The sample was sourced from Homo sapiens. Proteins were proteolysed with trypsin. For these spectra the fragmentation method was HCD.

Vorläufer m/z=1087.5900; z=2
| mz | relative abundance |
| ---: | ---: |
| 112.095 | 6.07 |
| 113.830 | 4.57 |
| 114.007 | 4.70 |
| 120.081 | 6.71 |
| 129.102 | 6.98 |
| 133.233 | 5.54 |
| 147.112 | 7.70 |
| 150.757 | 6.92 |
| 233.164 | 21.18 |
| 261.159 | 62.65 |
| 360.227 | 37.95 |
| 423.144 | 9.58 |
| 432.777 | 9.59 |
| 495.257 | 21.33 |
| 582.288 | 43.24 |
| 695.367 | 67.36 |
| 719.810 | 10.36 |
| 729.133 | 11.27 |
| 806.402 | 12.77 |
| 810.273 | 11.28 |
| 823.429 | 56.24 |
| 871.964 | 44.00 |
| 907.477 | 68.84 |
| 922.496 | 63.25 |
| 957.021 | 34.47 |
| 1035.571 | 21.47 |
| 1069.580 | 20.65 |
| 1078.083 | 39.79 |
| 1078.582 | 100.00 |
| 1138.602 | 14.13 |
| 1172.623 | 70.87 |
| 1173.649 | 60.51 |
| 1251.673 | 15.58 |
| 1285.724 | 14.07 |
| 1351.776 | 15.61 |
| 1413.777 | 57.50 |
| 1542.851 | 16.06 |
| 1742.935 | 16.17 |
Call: LFVASNQGALHIVQLSGGSFK with an M+1 precursor, 90%
Share of listed intensity explained: 82%
Backbone bonds with an ion: 13 of 20
Source protein: U3 small nucleolar RNA-associated protein 4 homolog (UTP4, Q969X6)
Protein positions: 452-472
Protein's organism: Homo sapiens
Residues whose order the peaks leave open: L1-F2, S5-Q7, G8-A9, G17-F20
Fragment assignments: imm(F) = 120.081, y_1-H2O = 129.102, y_1 = 147.112, a_2 = 233.164, b_2 = 261.159, b_3 = 360.227, y_5 = 495.257, y_6 = 582.288, y_7 = 695.367, y_8-NH3 = 806.402, y_8 = 823.429, y_17++ = 871.964, y_18++ = 907.477, y_9 = 922.496, y_19++ = 957.021, y_10 = 1035.571, prec-H2O++ = 1078.083, prec-NH3++ = 1078.582, b_11 = 1138.602, y_11 = 1172.623, b_12 = 1251.673, y_12 = 1285.724, y_14 = 1413.777, y_17 = 1742.935